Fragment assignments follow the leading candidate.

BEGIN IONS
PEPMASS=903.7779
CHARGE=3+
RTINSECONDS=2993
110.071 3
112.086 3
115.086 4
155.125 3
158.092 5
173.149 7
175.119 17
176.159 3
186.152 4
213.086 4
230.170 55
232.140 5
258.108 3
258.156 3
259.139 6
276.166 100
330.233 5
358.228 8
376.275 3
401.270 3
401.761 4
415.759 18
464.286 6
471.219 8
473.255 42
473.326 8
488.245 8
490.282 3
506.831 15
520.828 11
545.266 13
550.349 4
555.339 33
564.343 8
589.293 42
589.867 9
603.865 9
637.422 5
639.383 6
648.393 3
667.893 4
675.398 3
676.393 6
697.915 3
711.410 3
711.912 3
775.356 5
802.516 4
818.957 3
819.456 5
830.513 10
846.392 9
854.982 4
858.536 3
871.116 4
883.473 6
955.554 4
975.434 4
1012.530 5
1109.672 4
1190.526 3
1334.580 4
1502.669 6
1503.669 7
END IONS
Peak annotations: y(1) +R at 175.119, y(2) +T at 276.166, y(4) +PD at 488.245, y(5) +T at 589.293, y(7) +AD at 775.356, y(8) +A at 846.392, y(9) +E at 975.434, y(11) +SQ at 1190.526, y(13) +GS at 1334.580, y(15) +PA at 1502.669, b(1) +(tmt)-Q at 358.228, b(2) +D at 473.255, b(3) +K(tmt) at 830.513, b(3)^2 at 415.759, b(4)^2 +P at 464.286, b(5)^2 +L at 520.828, y(1)-NH3 at 158.092, y(2)-H2O at 258.156, y(2)-NH3 at 259.139, y(4)-NH3 at 471.219, b(6)-H3PO4 at 1109.672, b(6)-H3PO4^2 at 555.339, b(7)-H3PO4^2 at 603.865, b(8)-H3PO4^2 at 639.383, b(9)-H3PO4^2 at 667.893, b(10)-H3PO4^2 at 711.410, b(12)-H3PO4^2 at 818.957, b(13)-H3PO4^2 at 883.473, a(1) at 330.233, a(3) at 802.516, precursor-H3PO4^3 at 871.116, PD internal at 213.086, QE internal at 258.108, imm(R-NH3) at 112.086, tag ion at 230.170, b(10)-H3PO4^2 M+1 at 711.912, b(12)-H3PO4^2 M+1 at 819.456, y(15) M+1 at 1503.669
Best candidate: (tmt)-QDK(tmt)PLS(ph)PAGSSQEAADTPDTR (0.99)
Modifications: a TMT 6/10/11-plex tag on the N-terminus, a TMT 6/10/11-plex tag on K3 and phosphorylation on S6 | Molecular formula: C104[13C]8H184N29[15N]2O44P | Mass error: +2.2 ppm | Explained intensity: 78% | Bonds covered: 15 of 20 | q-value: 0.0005 | Precursor neutral mass: 2708.312 Da | Residues whose order the peaks leave open: P7-A8, G9-S10, S11-Q12, A15-D16, P18-D19

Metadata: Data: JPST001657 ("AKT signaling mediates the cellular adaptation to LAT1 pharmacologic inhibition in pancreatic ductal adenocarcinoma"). The sample comes from Homo sapiens. Enzymatic digestion was performed using trypsin. Source instrument: Q Exactive.